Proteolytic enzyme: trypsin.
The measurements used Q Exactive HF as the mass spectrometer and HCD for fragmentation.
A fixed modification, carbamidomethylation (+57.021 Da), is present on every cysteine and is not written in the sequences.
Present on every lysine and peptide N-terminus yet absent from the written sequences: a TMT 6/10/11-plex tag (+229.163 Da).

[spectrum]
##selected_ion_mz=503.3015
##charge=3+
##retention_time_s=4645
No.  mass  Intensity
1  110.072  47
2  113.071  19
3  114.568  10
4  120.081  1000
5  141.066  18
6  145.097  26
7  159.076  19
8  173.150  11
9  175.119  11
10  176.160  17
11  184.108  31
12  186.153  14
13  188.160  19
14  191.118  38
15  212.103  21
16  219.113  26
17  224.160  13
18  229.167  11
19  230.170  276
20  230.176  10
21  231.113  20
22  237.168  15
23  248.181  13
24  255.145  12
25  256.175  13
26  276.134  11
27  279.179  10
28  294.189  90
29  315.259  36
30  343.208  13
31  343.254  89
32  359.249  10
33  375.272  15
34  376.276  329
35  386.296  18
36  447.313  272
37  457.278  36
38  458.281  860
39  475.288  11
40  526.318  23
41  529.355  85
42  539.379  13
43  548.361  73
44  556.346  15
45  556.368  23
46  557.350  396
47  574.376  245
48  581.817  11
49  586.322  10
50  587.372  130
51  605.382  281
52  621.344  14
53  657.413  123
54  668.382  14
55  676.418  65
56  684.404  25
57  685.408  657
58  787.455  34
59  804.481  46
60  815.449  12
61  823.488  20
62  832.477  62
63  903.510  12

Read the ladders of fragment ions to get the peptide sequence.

The precursor has m/z 503.3015 and charge 3+, which gives a neutral mass of 1506.883 Da.

With water plus a proton (19.018) as the starting point, the y ladder from the C-terminus reads:
y1 376.276: +357.258 = K(+229.16)
y2 447.313: +71.037 = A
y3 548.361: +101.048 = T
y4 605.382: +57.021 = G
y5 676.418: +71.036 = A
y6 823.488: +147.070 = F
The gap from the last y ion to the whole peptide (MH+) is 684.40, which corresponds to an unread stretch

Beginning at a proton (1.007), read the b ions from the N-terminus:
b1 343.254: +342.247 = L/I with the terminal +229.16
b2 458.281: +115.027 = D
b3 557.350: +99.069 = V
b4 685.408: +128.058 = Q
b5 832.477: +147.069 = F
b6 903.510: +71.033 = A

Assigned peptide LDVQFAGTAK, theoretical mass 1506.881 Da. Caveat: nothing in these steps tells L from I.

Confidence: firm
Marked peaks:
* 376.276 = y1+
* 447.313 = y2+
* 224.160 = y2++
* 548.361 = y3+
* 605.382 = y4+
* 676.418 = y5+
* 823.488 = y6+
* 343.254 = b1+
* 458.281 = b2+
* 557.350 = b3+
* 685.408 = b4+
* 832.477 = b5+
* 903.510 = b6+
* 359.249 = y1-NH3+
* 587.372 = y4-H2O+
* 294.189 = y4-H2O++
* 668.382 = b4-NH3+
* 815.449 = b5-NH3+
* 315.259 = a1+
* 529.355 = a3+
* 657.413 = a4+
* 804.481 = a5+
* 141.066 = int GT-H2O
* 159.076 = int GT
* 191.118 = int FA-CO
* 219.113 = int FA
* 276.134 = int QF
* 120.081 = Imm-F
* 230.170 = whole tag